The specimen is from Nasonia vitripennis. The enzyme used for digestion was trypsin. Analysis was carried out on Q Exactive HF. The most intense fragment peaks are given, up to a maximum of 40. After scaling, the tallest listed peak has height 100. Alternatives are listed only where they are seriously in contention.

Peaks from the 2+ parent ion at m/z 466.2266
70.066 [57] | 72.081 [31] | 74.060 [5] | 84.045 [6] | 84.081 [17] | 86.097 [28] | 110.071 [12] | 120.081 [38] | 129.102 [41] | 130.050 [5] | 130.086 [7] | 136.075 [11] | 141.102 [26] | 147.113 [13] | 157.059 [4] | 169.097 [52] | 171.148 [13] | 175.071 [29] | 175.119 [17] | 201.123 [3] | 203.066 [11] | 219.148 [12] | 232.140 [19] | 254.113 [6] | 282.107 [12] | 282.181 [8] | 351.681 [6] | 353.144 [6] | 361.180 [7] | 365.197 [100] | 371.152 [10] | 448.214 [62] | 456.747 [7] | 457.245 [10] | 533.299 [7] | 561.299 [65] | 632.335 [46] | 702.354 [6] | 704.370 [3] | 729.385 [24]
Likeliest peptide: DSPAISEGR (0.99)
Formula: C37H62N12O16
Calculated monoisotopic mass: 930.4407 Da
Mass error: -2.2 ppm
Intensity explained: 70%
Protein match: Aspartate aminotransferase (100120655, A0A7M7HB28)
Protein positions: 90-98
Organism: Nasonia vitripennis
Measured neutral mass: 930.439 Da
Order taken from the database: D1-S2
Annotation: 365.197 (y7++), 561.299 (y5), 448.214 (y4), 70.066 (P immonium), 169.097 (int(PA)), 632.335 (y6), 175.071 (a2), 86.097 (L/I immonium), 141.102 (int(PA-CO)), 729.385 (y7), 232.140 (y2), 175.119 (y1), 282.107 (b3-H2O), 203.066 (b2), 371.152 (b4), 282.181 (int(PAI)), 361.180 (y3), 84.045 (E-H2O immonium), 353.144 (b4-H2O), 201.123 (int(IS))